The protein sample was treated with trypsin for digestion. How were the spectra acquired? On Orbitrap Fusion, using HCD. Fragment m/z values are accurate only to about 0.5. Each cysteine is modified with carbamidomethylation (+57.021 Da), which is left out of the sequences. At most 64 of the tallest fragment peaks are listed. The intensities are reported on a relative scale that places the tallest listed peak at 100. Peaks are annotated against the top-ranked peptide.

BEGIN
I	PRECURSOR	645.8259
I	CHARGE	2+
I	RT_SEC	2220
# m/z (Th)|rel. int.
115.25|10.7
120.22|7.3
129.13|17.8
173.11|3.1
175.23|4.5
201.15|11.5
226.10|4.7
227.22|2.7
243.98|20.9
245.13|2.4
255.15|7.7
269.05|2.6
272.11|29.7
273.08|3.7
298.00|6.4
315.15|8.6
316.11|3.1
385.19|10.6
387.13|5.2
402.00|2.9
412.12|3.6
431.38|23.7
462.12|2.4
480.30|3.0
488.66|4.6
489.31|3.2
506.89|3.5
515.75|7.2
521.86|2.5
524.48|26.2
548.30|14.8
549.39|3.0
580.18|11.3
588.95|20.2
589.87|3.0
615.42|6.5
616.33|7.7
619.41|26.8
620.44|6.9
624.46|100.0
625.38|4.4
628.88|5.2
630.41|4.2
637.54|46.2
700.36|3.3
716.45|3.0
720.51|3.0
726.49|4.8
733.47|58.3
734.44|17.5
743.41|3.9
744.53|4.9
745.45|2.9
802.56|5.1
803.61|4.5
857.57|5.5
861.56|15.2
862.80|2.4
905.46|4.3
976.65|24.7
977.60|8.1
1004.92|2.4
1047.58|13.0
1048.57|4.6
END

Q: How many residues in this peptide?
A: 11 residues in total.

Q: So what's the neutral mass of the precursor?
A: It comes to 1289.637 Da, via (m/z − 1.00728) × 2.

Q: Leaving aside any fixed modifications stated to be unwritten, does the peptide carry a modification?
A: Yes; carbamylation on the N-terminus.

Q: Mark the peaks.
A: y1 +R = 175.23, y2 +P = 272.11, y3 +I = 385.19, y4 +Y = 548.30, y5 +A = 619.41, y6 +N = 733.47, y7 +K = 861.56, y7++ = 431.38, y8 +D = 976.65, y9 +A = 1047.58, y9++ = 524.48, y10++ +E = 588.95, b1 +[Carbamyl]-A = 115.25, b2 +E = 243.98, b3 +A = 315.15, b7 = 743.41, y2-NH3 = 255.15, y6-NH3 = 716.45, b2-H2O = 226.10, b4-H2O = 412.12, y4 13C = 549.39, y5 13C = 620.44, y6 13C = 734.44, y8 13C = 977.60, y9 13C = 1048.57

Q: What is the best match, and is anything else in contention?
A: [Carbamyl]-AEADKNAYIPR (very likely)

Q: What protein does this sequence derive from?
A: Large ribosomal subunit protein uL5 (rplE, A0A1S1P4W9), residues 2 to 12.

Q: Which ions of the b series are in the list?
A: b1, b2, b3 and b7.

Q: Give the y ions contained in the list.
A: y1, y2, y3, y4, y5, y6, y7, y8, y9 and y10.